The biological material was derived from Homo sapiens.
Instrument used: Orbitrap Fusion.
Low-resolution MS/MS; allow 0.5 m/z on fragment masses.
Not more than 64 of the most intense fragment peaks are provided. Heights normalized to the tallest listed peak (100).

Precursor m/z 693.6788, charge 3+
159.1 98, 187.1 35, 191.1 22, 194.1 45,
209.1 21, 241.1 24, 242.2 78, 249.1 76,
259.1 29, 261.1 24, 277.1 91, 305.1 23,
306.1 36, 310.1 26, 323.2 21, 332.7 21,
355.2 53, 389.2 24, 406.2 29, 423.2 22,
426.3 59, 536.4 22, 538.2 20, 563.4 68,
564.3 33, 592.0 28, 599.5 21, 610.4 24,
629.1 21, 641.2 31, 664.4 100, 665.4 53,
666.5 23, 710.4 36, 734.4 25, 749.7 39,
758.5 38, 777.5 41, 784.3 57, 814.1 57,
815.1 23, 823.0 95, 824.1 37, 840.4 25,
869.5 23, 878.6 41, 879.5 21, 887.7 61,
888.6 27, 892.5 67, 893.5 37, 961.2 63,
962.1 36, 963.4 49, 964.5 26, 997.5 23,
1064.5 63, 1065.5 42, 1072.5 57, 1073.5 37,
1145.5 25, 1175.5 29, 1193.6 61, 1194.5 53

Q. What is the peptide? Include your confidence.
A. SAFEEEGK[Label:13C(6)15N(2)]ETADITHALSK[Label:13C(6)15N(2)]
Estimated confidence: 99%

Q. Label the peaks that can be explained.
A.
ion	m/z
y(2)	242.2
y(3)	355.2
y(4)	426.3
y(5)	563.4
y(6)	664.4
y(6)^2	332.7
y(7)	777.5
y(7)^2	389.2
y(8)	892.5
y(10)	1064.5
y(11)	1193.6
y(14)^2	758.5
y(15)^2	823.0
y(16)^2	887.7
y(16)^3	592.0
y(17)^2	961.2
y(17)^3	641.2
b(2)	159.1
b(3)	306.1
b(9)-H2O	997.5
y(9) or b(18)^2	963.4
y(8) iso1	893.5
y(10) iso1	1065.5
y(11) iso1	1194.5

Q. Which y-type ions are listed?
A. y2, y3, y4, y5, y6, y7, y8, y10, y11, y14, y15, y16 and y17.

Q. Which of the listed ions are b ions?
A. b2 and b3.